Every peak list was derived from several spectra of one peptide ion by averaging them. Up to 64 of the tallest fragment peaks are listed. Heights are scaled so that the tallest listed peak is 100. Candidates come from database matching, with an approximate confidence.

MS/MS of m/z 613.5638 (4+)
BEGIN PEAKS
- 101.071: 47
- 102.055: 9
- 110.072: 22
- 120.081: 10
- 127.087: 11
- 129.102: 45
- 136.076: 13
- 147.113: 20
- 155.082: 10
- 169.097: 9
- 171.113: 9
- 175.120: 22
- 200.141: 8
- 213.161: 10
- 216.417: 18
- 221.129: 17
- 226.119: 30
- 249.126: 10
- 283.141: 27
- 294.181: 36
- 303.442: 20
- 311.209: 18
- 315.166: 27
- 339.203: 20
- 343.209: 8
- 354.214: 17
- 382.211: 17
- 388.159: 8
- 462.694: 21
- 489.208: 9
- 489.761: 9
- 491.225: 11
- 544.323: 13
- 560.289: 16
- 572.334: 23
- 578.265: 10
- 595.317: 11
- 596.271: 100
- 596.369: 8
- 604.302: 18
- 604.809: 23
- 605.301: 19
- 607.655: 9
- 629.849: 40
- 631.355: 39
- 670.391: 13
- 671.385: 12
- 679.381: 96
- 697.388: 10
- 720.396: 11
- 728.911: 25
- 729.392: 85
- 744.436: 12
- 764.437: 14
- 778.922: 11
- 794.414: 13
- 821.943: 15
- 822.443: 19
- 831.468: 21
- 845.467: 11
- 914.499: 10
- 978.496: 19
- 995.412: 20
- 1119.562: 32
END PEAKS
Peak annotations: 101.071 is Q immonium | 102.055 is E immonium | 110.072 is H immonium | 175.120 is y1 | 462.694 is b9 2+ | 489.208 is b10-H2O 2+ | 572.334 is y9 2+ | 629.849 is y10 2+ | 670.391 is y11-H2O 2+ | 679.381 is y11 2+ | 720.396 is y12-NH3 2+ | 728.911 is y12 2+ | 764.437 is y13 2+ | 821.943 is y14 2+ | 822.443 is y14 2+ 13C | 995.412 is b10
Potential peptides: {"SEQHAQGADAVVDLNNELKTRR": "90%"}
Modified residues: none | From protein: Lysine--tRNA ligase (lysS, P0A8N3) | Position in protein: 2-23

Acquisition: The sample under study is from Escherichia coli. Method used for fragmentation: HCD.